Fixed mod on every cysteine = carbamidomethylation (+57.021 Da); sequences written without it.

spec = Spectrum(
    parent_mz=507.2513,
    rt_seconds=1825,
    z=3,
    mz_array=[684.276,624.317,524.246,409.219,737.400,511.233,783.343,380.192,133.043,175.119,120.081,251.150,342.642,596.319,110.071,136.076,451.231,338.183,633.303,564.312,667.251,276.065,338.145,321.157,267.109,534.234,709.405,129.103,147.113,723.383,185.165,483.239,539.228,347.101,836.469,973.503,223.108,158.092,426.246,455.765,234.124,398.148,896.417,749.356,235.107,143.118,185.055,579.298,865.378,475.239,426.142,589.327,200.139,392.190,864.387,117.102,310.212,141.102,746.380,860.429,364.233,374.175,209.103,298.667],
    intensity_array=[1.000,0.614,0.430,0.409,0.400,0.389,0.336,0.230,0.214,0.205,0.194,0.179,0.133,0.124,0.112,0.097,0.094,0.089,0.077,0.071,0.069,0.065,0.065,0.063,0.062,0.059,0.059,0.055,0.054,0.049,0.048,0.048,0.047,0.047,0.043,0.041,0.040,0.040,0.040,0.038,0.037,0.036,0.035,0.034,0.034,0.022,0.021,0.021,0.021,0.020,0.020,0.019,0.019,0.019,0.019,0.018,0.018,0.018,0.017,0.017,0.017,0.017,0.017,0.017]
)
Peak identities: H immonium 110.071, C(cam) immonium 133.043, Y immonium 136.076, y1-NH3 158.092, y1 175.119, int(AY) 235.107, b2 251.150, int(HE) 267.109, int(CD) 276.065, y2-NH3 321.157, y2 338.183, y5^2 342.642, int(CDA) 347.101, int(EMI) 374.175, b3 380.192, y3-NH3 392.190, int(HEM) 398.148, y3 409.219, a4 483.239, b4 511.233, y4 524.246, a5 596.319, b5 624.317, y5-NH3 667.251, y5 684.276, a6 709.405, b6 737.400, y6 783.343, b7 836.469
Best match: LHEMILVCDAYR, 99%
Calculated mass: 1518.7323 Da | Precursor error: -0.2 ppm | Intensity explained: 80% | Cleavages seen: 10 of 11 | Taxon: Homo sapiens

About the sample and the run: Source species: Homo sapiens. Sample details: run type: fraction series; strain: Hep3B; material: cells; health: hepatocellular carcinoma; method: Q Exactive, data-dependent LC-MS/MS; fraction: fraction 9. Fragmentation was done with HCD.